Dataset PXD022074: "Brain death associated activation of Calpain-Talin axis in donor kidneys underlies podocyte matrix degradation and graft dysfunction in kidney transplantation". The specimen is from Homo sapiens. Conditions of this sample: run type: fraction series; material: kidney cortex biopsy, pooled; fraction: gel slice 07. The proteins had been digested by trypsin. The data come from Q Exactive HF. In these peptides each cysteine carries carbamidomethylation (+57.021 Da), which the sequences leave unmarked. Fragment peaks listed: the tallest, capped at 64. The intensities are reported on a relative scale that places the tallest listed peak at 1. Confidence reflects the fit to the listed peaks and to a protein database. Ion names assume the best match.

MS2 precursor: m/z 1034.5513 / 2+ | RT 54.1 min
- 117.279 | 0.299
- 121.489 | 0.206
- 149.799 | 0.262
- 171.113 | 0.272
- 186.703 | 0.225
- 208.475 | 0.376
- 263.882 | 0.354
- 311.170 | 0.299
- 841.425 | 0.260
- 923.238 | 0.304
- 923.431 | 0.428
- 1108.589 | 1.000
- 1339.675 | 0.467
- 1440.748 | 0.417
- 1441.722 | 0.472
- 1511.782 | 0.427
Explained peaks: {"1108.589": "y10", "1339.675": "y13", "1511.782": "y15", "1440.748": "y14", "171.113": "b2", "841.425": "y7"}
Sequences that fit: {"AVLSSVATGSSPGITLTTYSR": "fairly high"}
Modified residues: none; Monoisotopic mass: 2067.0848 Da; Precursor error: +1.6 ppm; Explained intensity: 47%; Bonds covered: 6 of 20; Protein: Multidrug and toxin extrusion protein 2 (SLC47A2, Q86VL8); Protein positions: 525-545; Species: Homo sapiens